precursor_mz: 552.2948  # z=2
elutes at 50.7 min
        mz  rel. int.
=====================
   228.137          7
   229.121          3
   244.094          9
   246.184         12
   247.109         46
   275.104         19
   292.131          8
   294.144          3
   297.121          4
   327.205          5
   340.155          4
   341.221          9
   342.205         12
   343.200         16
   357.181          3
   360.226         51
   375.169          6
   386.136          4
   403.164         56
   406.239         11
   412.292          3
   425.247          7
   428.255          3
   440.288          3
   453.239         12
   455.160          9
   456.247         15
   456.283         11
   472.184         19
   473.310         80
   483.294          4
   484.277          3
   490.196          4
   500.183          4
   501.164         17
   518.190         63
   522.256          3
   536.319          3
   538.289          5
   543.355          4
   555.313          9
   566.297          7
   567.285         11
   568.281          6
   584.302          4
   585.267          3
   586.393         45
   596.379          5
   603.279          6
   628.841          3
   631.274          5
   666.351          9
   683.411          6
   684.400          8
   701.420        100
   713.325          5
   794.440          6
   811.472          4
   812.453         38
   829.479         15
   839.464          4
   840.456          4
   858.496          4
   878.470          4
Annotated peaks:
246.184: y2+
360.226: y3+
473.310: y4+
586.393: y5+
701.420: y6+
829.479: y7+
275.104: b2+
403.164: b3+
518.190: b4+
631.274: b5+
343.200: y3-NH3+
456.283: y4-NH3+
683.411: y6-H2O+
684.400: y6-NH3+
342.205: y6-H2O++
811.472: y7-H2O+
812.453: y7-NH3+
406.239: y7-H2O++
386.136: b3-NH3+
500.183: b4-H2O+
501.164: b4-NH3+
247.109: a2+
375.169: a3+
490.196: a4+
603.279: a5+
228.137: int LN
229.121: int DL
244.094: int QD
292.131: int YQ
327.205: int LNV
341.221: int LLN
357.181: int QDL
440.288: int LLNV
456.247: int DLLN
Best match: [Glu->pyro-Glu]-EYQDLLNVK [75%]

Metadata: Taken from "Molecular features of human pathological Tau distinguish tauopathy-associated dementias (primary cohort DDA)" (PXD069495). The sample originates from Homo sapiens. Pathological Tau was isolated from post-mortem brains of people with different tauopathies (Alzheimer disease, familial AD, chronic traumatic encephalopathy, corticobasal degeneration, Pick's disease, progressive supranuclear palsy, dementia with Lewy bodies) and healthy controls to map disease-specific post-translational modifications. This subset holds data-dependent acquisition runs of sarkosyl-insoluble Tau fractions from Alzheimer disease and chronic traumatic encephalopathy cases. Sample conditions: material: cerebral cortex; clinical group: Alzheimer disease; extract: sarkosyl-insoluble fraction. Proteolysis was carried out with trypsin. Analysis was carried out on timsTOF Pro.